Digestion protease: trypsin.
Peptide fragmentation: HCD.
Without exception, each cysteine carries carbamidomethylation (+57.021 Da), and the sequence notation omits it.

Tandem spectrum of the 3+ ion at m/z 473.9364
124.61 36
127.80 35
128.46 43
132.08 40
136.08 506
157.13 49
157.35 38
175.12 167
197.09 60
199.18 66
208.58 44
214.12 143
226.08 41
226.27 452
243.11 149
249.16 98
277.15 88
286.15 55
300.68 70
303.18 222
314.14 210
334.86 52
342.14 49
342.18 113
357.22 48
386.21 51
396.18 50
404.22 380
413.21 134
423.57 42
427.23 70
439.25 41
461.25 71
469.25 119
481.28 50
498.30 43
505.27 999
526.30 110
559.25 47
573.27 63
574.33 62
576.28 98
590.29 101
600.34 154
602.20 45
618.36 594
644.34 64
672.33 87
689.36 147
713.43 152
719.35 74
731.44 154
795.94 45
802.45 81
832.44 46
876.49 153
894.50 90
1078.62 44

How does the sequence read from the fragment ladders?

In neutral form, the 3+ precursor at m/z 473.9364 has a mass of 1418.787 Da.

y ladder, starting at 19.018 for water plus a proton, read from the C-terminus:
y1 175.12: +156.10 = R
y(n) 303.18: +128.06 = a gap (could be Q, or A + G, in either order)
y(n) 404.22: +101.04 = T
y(n) 505.27: +101.05 = T
y(n) 618.36: +113.09 = L/I
y(n) 731.44: +113.08 = L/I
y(n) 894.50: +163.06 = Y
y(n) 1078.62: +184.12 = a gap (could be A + L/I, in either order)
How far from the last y ion to MH+? 341.17 = a gap (residues unknown)

b ions, from the N-terminus, starting at a proton (1.007):
b2 214.12: +213.11 = a gap (could be G + R, or N + V, in either order)
b3 342.18: +128.06 = Q
b4 413.21: +71.03 = A
b5 526.30: +113.09 = L/I
b6 689.36: +163.06 = Y
b7 802.45: +113.09 = L/I

Result: [213.11 Da]QALYLLTT[128.06 Da]R, incomplete where a mass is shown. Each L may be isoleucine.

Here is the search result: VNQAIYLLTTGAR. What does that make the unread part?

- VN: calculated 213.111, observed 213.11
- GA: calculated 128.059, observed 128.06
The peptide's calculated mass is 1418.788 Da.

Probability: 0.99
Fragment assignments: 175.12 (y1); 303.18 (y3); 404.22 (y4); 505.27 (y5); 618.36 (y6); 731.44 (y7); 894.50 (y8); 1078.62 (y10); 214.12 (b2); 342.18 (b3); 413.21 (b4); 526.30 (b5); 689.36 (b6); 802.45 (b7); 286.15 (y3-NH3); 386.21 (y4-H2O); 600.34 (y6-H2O); 300.68 (y6-H2O 2+); 713.43 (y7-H2O); 357.22 (y7-H2O 2+); 876.49 (y8-H2O); 197.09 (b2-NH3); 396.18 (b4-NH3); 672.33 (b6-NH3); 498.30 (a5); 243.11 (int NQ); 249.16 (int IY-CO); 277.15 (int IY); 314.14 (int NQA); 427.23 (int NQAI); 136.08 (immonium Y)